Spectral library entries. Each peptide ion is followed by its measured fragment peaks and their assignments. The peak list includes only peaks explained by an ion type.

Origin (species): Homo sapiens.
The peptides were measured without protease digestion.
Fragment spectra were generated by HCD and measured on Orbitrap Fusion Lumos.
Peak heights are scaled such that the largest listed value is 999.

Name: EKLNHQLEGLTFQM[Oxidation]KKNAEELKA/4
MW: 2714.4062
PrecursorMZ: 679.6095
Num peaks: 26
120.081 175 immonium F
218.150 239 y2
240.134 222 b2-18
331.233 134 y3
366.691 119 b6-18^2
375.698 94 b6^2
423.234 94 b7-18^2
622.328 153 b5
623.335 176 b11-18^2
623.827 119 b11-17^2
675.106 676 prec-18^4
675.356 999 prec-17^4
726.878 176 y12^2
745.406 167 y13-64^2
774.396 115 y7
777.400 382 y13^2
782.403 106 y20^3
795.728 111 b20^3
820.097 223 y21^3
830.458 191 y15-64^2
833.421 114 b21^3
862.455 437 y15^2
894.975 124 y16-64^2
902.494 103 y8
926.976 347 y16^2
983.518 182 y17^2
Est. probability: 0.99

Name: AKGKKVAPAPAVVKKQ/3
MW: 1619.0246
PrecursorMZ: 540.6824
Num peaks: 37
141.102 192 int(AP-28)
147.076 163 y1
169.097 229 int(AP)
200.139 197 b2
228.170 74 int(KV)
257.196 75 int(KK)
268.165 87 int(VAP)
275.171 144 y2
367.233 107 int(PAVV)
390.757 270 b8^2
403.265 126 y3
426.276 646 b9^2
469.294 157 y9^2
474.802 127 b10^2
495.332 123 int(PAVVK)
496.324 90 b5-17
502.335 252 y4
510.320 225 b11^2
517.001 70 y15^3
517.335 79 y15^3 isotope
535.010 129 prec-17^3
559.856 170 b12^2
601.402 397 y5
609.393 66 b13^2
612.419 72 b6
618.396 69 y12^2
623.425 134 int(PAVVKK)
672.440 306 y6
683.455 303 b7
710.953 446 y14^2
737.486 108 b15^2
737.982 123 b15^2 isotope
769.493 799 y7
780.508 93 b8
840.526 68 y8
851.545 999 b9
937.584 161 y9
Est. probability: 0.98

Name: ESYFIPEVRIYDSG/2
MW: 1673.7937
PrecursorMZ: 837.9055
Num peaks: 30
120.081 114 immonium F
136.075 170 immonium Y
199.071 29 b2-18
217.081 32 b2
233.164 25 int(FI-28)
251.102 19 int(SY)
261.159 14 int(FI)
283.144 37 int(YF-28)
311.138 41 int(YF)
362.134 175 b3-18
380.144 155 b3
398.170 30 int(SYF)
482.270 11 int(PEVR)
499.218 80 a4
509.202 42 b4-18
518.258 22 y9^2
527.213 89 b4
612.301 20 a5
640.296 10 b5
710.347 20 y6
758.419 11 int(PEVRIY)
809.414 100 y7
938.456 20 y8
1017.499 16 y9-18
1018.489 20 y9-17
1035.509 999 y9
1148.594 120 y10
1295.662 62 y11
1458.720 10 y12
1459.721 11 y12 isotope
Est. probability: 0.99

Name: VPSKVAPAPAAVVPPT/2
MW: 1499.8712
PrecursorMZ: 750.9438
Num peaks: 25
169.134 10 a2
195.112 20 int(PP)
197.128 21 b2
217.118 163 y2
240.134 13 int(APA)
296.160 18 y3-18
314.170 999 y3
339.202 20 int(VAPA)
408.225 11 int(PAPAA)
412.256 13 b4
413.238 25 y4
438.270 19 int(PAAVV)
459.773 39 b10^2
483.293 13 int(PSKVA)
495.292 130 b11^2
507.291 28 int(PAPAAV)
511.322 19 b5
544.827 52 b12^2
582.360 67 b6
918.539 18 b10
989.576 68 b11
1060.652 13 a12
1088.646 147 b12
1159.718 53 a13
1187.713 491 b13
Est. probability: 0.99

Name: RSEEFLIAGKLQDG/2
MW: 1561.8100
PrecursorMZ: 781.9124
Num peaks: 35
120.081 60 immonium F
186.123 388 int(GK)
242.149 267 int(LQ)
257.161 137 int(AGK)
301.114 215 y3-18
302.098 52 y3-17
319.124 236 y3
370.244 96 int(KLQ)
432.209 117 y4
502.227 166 b4
560.304 129 y5
613.847 277 b11-18^2
614.348 298 b11-18^2 isotope
617.323 268 y6
622.853 455 b11^2
623.353 475 b11^2 isotope
649.294 159 b5
686.882 291 b12^2
687.382 393 b12^2 isotope
688.362 376 y7
734.386 124 a6
744.396 534 b13^2
744.896 590 b13^2 isotope
762.377 555 b6
772.906 96 prec-18^2
773.403 352 prec-17^2
801.447 53 y8
847.467 297 a7
875.460 999 b7
918.503 191 a8
946.497 889 b8
1003.521 654 b9
1131.613 689 b10
1216.701 125 a11
1244.698 281 b11
Est. probability: 0.99

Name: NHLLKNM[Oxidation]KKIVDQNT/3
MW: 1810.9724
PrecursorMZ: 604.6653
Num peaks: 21
120.065 424 y1
216.097 333 y2-18
217.082 201 y2-17
234.108 219 y2
235.082 348 b2-17
252.109 999 b2
365.193 430 b3
478.275 157 b4
583.327 230 prec-64^3
583.656 296 prec-64^3 isotope
598.657 372 prec-18^3
598.991 912 prec-17^3
618.864 163 b10^2
668.401 316 b11^2
725.915 590 b12^2
772.426 307 y13-17^2
780.939 431 y13^2
781.438 459 b13-17^2
789.944 553 b13^2
790.443 631 b13^2 isotope
846.961 273 b14^2
Est. probability: 0.99